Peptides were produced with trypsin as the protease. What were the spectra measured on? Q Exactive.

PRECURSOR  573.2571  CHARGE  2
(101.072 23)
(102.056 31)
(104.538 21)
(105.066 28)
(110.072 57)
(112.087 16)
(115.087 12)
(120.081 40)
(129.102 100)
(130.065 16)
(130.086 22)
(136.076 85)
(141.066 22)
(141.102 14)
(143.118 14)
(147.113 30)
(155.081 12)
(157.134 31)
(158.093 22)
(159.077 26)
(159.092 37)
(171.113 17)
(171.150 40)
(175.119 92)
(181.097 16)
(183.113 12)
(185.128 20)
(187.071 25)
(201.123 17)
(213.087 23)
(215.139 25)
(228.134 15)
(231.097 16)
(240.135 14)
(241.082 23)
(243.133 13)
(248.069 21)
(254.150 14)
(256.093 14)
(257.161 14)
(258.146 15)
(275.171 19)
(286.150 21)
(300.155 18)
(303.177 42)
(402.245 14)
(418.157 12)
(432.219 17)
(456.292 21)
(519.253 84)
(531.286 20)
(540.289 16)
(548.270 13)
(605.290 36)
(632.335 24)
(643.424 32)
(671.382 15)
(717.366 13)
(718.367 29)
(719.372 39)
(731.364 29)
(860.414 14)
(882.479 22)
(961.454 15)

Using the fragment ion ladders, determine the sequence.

Taking the precursor at m/z 573.2571 with its charge of 2+, we get a neutral mass of 1144.500 Da.

y ions read from the C-terminal end; the starting point is water plus a proton (19.018):
y1 175.119: +156.101 = R
y2 303.177: +128.058 = Q
y3 432.219: +129.042 = E
y4 519.253: +87.034 = S
y5 632.335: +113.082 = L/I
y6 719.372: +87.037 = S
Final y -> MH+: 426.13 = a gap, left open

These steps get as far as [426.13 Da]SLSEQR, leaving the gaps open. Read L as L or I.

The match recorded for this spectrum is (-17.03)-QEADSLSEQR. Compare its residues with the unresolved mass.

Gap 426.13 -> (-17.03)-QEAD (426.139)
Total: 1144.500 Da calculated, 1144.500 Da from the precursor.

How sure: 0.99
Annotation:
ion	m/z
imm. Q	101.072
imm. E	102.056
imm. R-NH3	112.087
y1-NH3	158.093
y1	175.119
a2	213.087
b2	241.082
y2-NH3	286.150
y2	303.177
y3	432.219
y4	519.253
y5	632.335
y6	719.372